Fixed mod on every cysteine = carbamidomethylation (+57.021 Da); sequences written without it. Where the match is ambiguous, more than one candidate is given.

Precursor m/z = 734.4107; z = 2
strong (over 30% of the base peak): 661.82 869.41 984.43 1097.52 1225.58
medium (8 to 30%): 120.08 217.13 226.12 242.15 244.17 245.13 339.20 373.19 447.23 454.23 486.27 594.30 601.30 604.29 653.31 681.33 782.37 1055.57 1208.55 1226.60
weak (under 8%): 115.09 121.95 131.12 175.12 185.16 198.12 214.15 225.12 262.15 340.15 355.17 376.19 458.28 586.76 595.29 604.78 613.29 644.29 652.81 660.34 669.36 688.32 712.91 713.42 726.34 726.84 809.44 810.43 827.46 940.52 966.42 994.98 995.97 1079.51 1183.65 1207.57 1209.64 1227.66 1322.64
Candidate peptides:
1) IQK(carb)DINELNLPK: 40%
Fragment assignments: 242.15 is b2 | 244.17 is y2 | 1055.57 is y9 | 1209.64 is y10-NH3 | 827.46 is y7 | 225.12 is b2-NH3 | 713.42 is y6 | 214.15 is a2 | 810.43 is y7-NH3 | 669.36 is y11-NH3++

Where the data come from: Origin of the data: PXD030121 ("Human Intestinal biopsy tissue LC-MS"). The biological source of the sample is Homo sapiens. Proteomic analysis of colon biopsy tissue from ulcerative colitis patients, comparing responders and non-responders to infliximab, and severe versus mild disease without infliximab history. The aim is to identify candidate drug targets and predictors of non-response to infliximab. The sample: material: colon biopsy tissue; clinical group: severe ulcerative colitis; treatment: none (no infliximab history). Peptides were generated by digestion with trypsin. Fragmentation by HCD; spectra measured on Orbitrap Exploris 480.